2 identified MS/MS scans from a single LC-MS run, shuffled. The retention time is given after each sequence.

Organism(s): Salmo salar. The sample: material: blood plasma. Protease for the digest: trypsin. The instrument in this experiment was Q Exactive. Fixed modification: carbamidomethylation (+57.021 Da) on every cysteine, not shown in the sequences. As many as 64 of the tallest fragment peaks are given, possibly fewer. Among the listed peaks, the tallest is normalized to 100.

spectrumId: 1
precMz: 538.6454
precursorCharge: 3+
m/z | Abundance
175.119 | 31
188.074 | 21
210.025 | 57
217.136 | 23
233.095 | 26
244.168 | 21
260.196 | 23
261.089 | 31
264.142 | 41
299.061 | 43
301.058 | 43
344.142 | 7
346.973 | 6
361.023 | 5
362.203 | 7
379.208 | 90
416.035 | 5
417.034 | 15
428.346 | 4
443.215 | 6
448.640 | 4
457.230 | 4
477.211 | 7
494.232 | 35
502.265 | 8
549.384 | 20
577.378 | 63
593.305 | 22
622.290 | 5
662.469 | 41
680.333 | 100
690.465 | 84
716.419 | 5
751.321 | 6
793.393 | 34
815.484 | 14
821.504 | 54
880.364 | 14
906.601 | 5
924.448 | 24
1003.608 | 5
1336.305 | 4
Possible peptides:
1. IRPPLIMLSVDGFR, probability 99%
Labelled peaks: 175.12 (y(1)+), 379.21 (y(3)+), 477.21 (y(4)-NH3+), 494.23 (y(4)+), 549.38 (a(5)+), 577.38 (b(5)+), 593.31 (y(5)+), 662.47 (a(6)+), 680.33 (y(6)+), 690.47 (b(6)+), 821.50 (b(7)+), 924.45 (y(8)+), 1003.61 (b(9)-H2O+)
Eluted at 103.1 min

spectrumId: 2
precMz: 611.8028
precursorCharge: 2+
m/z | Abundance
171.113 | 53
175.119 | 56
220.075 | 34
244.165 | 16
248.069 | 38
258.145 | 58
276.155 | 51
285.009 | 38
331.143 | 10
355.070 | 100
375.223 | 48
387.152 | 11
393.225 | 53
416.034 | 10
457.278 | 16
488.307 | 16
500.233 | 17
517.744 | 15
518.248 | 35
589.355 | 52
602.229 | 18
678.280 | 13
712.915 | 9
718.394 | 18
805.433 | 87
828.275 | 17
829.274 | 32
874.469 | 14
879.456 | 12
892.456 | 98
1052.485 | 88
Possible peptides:
1. AVCSSETLVEK, probability 99%
Labelled peaks: 171.11 (b(2)+), 220.08 (int CS-CO), 248.07 (int CS), 258.15 (y(2)-H2O+), 276.16 (y(2)+), 331.14 (b(3)+), 375.22 (y(3)+), 488.31 (y(4)+), 517.74 (y(9)-H2O++), 589.36 (y(5)+), 718.39 (y(6)+), 805.43 (y(7)+), 892.46 (y(8)+), 1052.49 (y(9)+)
Eluted at 34.2 min